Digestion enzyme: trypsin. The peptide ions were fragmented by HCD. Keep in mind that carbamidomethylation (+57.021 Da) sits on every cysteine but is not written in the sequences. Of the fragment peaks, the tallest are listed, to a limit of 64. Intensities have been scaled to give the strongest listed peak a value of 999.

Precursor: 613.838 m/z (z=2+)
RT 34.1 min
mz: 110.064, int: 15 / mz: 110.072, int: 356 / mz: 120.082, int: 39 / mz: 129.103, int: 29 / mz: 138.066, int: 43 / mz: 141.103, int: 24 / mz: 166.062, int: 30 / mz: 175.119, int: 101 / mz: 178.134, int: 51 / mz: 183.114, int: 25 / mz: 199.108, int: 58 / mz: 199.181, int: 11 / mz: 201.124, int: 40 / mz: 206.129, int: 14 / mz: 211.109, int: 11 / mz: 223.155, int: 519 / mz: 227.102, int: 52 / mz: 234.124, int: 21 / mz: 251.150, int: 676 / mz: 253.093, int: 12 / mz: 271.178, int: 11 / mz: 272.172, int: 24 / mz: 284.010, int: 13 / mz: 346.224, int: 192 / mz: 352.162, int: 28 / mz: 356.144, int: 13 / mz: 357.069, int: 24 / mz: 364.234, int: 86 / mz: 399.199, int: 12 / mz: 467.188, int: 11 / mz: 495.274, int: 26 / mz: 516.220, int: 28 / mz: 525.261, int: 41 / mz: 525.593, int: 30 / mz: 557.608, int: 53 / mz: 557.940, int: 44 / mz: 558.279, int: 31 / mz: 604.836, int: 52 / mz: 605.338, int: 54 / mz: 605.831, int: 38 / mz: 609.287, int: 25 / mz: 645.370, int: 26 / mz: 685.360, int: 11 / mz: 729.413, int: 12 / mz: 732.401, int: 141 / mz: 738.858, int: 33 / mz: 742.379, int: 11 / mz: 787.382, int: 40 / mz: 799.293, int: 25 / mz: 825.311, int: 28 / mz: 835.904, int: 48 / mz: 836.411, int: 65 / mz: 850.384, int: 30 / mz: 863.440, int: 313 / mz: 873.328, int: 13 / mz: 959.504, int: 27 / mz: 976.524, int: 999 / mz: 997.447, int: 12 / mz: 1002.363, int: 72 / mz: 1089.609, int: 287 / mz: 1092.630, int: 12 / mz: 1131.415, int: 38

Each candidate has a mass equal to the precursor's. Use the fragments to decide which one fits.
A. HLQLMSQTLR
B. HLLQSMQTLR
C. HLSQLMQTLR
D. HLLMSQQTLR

HLLMSQQTLR, candidate D.

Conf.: confident
Fragment annotation: {"110.07": "Imm-H", "175.12": "y1", "223.16": "a2", "251.15": "b2", "271.18": "y2-NH3", "346.22": "b3-H2O", "364.23": "b3", "495.27": "b4", "604.84": "precursor-H2O^2", "605.34": "precursor-H2O^2 M+1", "645.37": "y5", "732.40": "y6", "863.44": "y7", "959.50": "y8-NH3", "976.52": "y8", "1089.61": "y9"}